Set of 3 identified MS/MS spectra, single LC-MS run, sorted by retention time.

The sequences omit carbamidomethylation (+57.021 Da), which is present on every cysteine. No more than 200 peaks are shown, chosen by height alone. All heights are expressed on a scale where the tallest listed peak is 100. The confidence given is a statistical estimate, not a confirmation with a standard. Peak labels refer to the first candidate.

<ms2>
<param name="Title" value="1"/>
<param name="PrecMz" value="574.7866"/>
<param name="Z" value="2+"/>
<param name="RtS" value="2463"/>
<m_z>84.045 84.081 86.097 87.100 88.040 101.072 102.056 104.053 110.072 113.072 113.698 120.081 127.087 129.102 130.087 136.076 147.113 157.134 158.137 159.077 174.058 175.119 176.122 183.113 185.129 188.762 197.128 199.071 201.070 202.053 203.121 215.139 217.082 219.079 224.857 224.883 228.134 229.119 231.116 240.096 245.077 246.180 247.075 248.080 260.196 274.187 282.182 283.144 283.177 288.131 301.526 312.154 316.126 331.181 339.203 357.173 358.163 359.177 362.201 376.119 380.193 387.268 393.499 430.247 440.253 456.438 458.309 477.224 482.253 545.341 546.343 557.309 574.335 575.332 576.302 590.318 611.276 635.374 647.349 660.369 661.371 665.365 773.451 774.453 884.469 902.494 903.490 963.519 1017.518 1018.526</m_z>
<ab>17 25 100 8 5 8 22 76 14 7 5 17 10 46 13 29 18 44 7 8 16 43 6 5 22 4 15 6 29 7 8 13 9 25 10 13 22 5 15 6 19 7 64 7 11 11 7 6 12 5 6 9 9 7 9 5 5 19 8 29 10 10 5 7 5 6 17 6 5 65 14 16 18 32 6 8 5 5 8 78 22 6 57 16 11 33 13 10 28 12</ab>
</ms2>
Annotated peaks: y1 +R at 175.119, y2 +V at 274.187, y3 +L at 387.268, y4 +A at 458.309, y5 +S at 545.341, y6 +D at 660.369, y7 +L at 773.451, y8 +E at 902.494, y9 +D at 1017.518, b2 +MD at 247.075, b3 +E at 376.119, a2 at 219.079, int AL-28 at 157.134, int SA at 159.077, int AL at 185.129, int DE-28 at 217.082, int LD at 229.119, int DE at 245.077, int DEL at 358.163, immonium E-18 at 84.045, immonium L/I at 86.097, immonium D at 88.040, immonium E at 102.056, immonium M at 104.053, immonium L/I 13C at 87.100, int AL-28 13C at 158.137, y1 13C at 176.122, b2 13C at 248.080, y5 13C at 546.343, y6 13C at 661.371, y7 13C at 774.453, y8 13C at 903.490, y9 13C at 1018.526
Proposed sequence: MDELDSALVR (0.99)
PTMs: none
Share of listed intensity explained: 58%
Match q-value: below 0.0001
Observed mass: 1147.559 Da

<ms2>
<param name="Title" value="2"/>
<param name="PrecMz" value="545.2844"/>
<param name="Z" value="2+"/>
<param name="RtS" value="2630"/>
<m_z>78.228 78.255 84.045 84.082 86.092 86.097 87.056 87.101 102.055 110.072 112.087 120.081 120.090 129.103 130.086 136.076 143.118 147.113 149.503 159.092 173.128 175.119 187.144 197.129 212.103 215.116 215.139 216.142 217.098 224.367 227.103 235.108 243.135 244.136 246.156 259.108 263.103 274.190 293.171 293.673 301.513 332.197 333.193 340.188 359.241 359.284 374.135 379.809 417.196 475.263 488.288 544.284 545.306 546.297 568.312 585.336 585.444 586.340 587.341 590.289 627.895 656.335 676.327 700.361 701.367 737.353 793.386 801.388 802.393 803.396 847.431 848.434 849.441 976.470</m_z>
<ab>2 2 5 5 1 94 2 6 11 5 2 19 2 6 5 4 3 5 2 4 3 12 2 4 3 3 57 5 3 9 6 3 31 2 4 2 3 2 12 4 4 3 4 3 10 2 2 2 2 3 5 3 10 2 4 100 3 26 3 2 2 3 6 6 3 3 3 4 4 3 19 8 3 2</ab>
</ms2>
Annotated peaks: y1 +R at 175.119, y2 +A at 246.156, y3 +I at 359.241, y4 +E at 488.288, y5 +P at 585.336, y5(2+) at 293.171, y6 +D at 700.361, y7 +F at 847.431, y8 +E at 976.470, b2 +LE at 243.135, y5-17 at 568.312, a2 at 215.139, int PE at 227.103, int FD-28 at 235.108, int FD at 263.103, int PEI at 340.188, immonium E-18 at 84.045, immonium L/I at 86.097, immonium E at 102.055, immonium R-17 at 112.087, immonium F at 120.081, immonium L/I 13C at 87.101, a2 13C at 216.142, b2 13C at 244.136, y5(2+) 13C at 293.673, y5 13C at 586.340, y5 13C2 at 587.341, y6 13C at 701.367, y7 13C at 848.434, y7 13C2 at 849.441
Proposed sequence: LEFDPEIAR (0.85); alternatively IEFDPEIAR (0.15)
PTMs: none
Share of listed intensity explained: 76%
Observed mass: 1088.554 Da

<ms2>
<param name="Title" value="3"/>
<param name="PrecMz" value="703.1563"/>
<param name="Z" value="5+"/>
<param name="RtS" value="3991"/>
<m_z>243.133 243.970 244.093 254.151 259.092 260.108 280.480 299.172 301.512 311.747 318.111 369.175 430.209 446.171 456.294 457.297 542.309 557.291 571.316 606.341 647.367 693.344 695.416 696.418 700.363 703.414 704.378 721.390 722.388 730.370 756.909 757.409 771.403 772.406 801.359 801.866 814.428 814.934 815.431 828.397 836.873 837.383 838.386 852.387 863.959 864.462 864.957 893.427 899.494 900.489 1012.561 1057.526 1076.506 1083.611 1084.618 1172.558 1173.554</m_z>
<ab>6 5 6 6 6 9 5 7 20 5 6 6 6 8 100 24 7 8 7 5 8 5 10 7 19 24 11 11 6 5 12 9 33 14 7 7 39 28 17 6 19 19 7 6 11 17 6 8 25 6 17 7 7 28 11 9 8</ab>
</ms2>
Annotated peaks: y4 at 456.294, y5 +D at 571.316, y6 +E at 700.363, y7 +A at 771.403, y8 +K at 899.494, y9 +L at 1012.561, y10 +A at 1083.611, y10(2+) at 542.309, y13(2+) +MQV at 721.390, y14(2+) +A at 756.909, y15(2+) +D at 814.428, y16(2+) +V at 863.959, b8 at 852.387, b15(2+) at 801.359, b16(2+) +A at 836.873, b17(2+) +L at 893.427, y12-17(2+) at 647.367, b10-18 at 1076.506, int LE at 243.133, int DGA at 244.093, int MQ at 260.108, int QVA at 299.172, int DAM at 318.111, int AMQV at 430.209, int DAMQ at 446.171, y4 13C at 457.297, y14(2+) 13C at 757.409, y7 13C at 772.406, b15(2+) 13C at 801.866, y15(2+) 13C at 814.934, y15(2+) 13C2 at 815.431, y16(2+) 13C at 864.462, y16(2+) 13C2 at 864.957, y10 13C at 1084.618
Proposed sequence: EDVHGDKALETSFDGALVDAMQVALKAEDPIAR (0.90)
PTMs: none
Share of listed intensity explained: 73%
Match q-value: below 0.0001
Protein: M20/M25/M40 family metallo-hydrolase (OGH68_07065, A0ABY6I5I4)
Position in protein: 343-375
Observed mass: 3510.745 Da

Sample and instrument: The sample under study is from Streptomyces peucetius subsp. caesius. Digested with trypsin. Note that the data were acquired on Q Exactive HF with HCD fragmentation.